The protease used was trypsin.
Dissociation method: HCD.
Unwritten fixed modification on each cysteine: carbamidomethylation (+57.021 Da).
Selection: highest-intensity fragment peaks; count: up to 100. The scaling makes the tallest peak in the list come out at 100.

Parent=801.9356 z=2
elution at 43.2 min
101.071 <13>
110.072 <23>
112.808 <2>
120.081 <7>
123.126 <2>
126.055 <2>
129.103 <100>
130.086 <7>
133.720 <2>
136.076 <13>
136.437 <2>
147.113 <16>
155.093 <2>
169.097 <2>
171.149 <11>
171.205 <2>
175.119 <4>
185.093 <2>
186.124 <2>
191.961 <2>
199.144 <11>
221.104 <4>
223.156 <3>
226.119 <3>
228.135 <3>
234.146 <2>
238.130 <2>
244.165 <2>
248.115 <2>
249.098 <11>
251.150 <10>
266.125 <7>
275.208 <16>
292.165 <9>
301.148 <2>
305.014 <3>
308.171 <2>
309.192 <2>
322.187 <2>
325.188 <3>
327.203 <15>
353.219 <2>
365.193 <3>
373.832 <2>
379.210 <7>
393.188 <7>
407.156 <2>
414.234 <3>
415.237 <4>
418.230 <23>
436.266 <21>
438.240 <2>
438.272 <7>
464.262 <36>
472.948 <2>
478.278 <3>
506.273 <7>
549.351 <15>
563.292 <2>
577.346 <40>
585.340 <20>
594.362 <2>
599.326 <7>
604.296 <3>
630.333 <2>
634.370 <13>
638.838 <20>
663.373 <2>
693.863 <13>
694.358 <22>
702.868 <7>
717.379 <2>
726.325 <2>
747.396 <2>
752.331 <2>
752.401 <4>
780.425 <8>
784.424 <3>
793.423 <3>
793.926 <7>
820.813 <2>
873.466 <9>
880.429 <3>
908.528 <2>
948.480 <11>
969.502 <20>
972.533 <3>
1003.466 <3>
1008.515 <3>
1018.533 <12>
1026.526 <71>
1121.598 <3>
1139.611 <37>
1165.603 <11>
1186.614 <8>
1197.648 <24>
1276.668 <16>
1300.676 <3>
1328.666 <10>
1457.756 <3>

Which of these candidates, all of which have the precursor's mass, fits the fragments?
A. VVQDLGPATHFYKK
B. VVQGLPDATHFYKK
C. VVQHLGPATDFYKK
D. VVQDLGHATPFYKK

Answer: C (VVQHLGPATDFYKK). In terms of matched b and y ions, the counts are 14 for A, 15 for B, 19 for C and 13 for D.

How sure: 99%
Peak identities: {"129.103": "y1-H2O", "1026.526": "y9", "577.346": "b5", "1139.611": "y10", "464.262": "b4", "110.072": "H immonium", "694.358": "y12-NH3(2+)", "436.266": "a4", "638.838": "y11(2+)", "585.340": "y4", "969.502": "y8", "1276.668": "y11", "147.113": "y1", "275.208": "y2", "327.203": "b3", "549.351": "a5", "136.076": "Y immonium", "101.071": "Q immonium", "634.370": "b6", "693.863": "y12-H2O(2+)", "1018.533": "b10", "171.149": "a2", "1165.603": "b11", "199.144": "b2", "251.150": "int HL", "1328.666": "b12", "292.165": "int YK", "702.868": "y12(2+)", "120.081": "F immonium", "379.210": "int QHL", "266.125": "int QH", "438.272": "y3", "130.086": "y1-NH3", "752.401": "y13(2+)", "365.193": "int VQH", "793.423": "precursor-NH3(2+)", "226.119": "int GPA", "1008.515": "y9-H2O", "228.135": "int VQ", "1121.598": "y10-H2O", "1300.676": "a12", "478.278": "int VQHL", "223.156": "int HL-CO", "309.192": "b3-H2O", "238.130": "int QH-CO", "308.171": "int HLG", "169.097": "int PA"}
Apparently also in the isolation window: DYKPQVGVIADPSSK (2+, m/z 802.42): y2 234.146, y4 418.230, y6 604.296, y7 717.379, y9 873.466, y10 972.533, b11 1186.614, y12 1197.648